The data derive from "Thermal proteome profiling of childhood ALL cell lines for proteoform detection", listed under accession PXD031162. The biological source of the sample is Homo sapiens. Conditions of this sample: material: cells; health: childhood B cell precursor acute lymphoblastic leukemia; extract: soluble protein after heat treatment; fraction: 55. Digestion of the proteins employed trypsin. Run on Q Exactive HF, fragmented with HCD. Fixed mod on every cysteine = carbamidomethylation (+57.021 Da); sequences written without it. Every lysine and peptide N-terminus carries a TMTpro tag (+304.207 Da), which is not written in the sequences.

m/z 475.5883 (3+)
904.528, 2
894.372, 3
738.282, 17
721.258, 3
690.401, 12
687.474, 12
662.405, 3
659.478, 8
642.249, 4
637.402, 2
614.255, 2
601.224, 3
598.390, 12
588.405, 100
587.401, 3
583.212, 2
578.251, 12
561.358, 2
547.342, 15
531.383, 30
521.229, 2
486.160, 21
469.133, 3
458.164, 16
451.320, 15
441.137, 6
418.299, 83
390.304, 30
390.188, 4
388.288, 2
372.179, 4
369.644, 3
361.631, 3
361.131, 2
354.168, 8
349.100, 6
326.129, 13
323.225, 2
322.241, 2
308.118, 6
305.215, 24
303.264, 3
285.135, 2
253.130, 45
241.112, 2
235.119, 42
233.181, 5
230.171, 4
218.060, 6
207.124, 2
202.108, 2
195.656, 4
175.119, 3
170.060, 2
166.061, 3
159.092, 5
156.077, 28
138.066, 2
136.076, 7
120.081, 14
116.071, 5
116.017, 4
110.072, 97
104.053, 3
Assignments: 156.077 (y1 +H), 253.130 (y2 +P), 390.188 (y3 +H), 521.229 (y4 +M), 578.251 (y5 +G), 738.282 (y6 +C), 369.644 (y6^2+), 894.372 (y8 +GV), 418.299 (b1 +I), 531.383 (b2 +L), 588.405 (b3 +G), 687.474 (b4 +V), 904.528 (b6 +CG), 138.066 (y1-18), 235.119 (y2-18), 372.179 (y3-18), 390.304 (a1), 659.478 (a4), 218.060 (int CG), 326.129 (int GMH), 349.100 (int CGM), 486.160 (int CGMH), 104.053 (imm. M), 110.072 (imm. H), 305.215 (intact tag)
Interpretation: ILGVCGMHPH
Probability correct: 0.99
Mods: only the fixed ones
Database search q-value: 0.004
Protein's organism: Homo sapiens
Precursor neutral mass: 1423.743 Da
Cleavage: one end was not made by the enzyme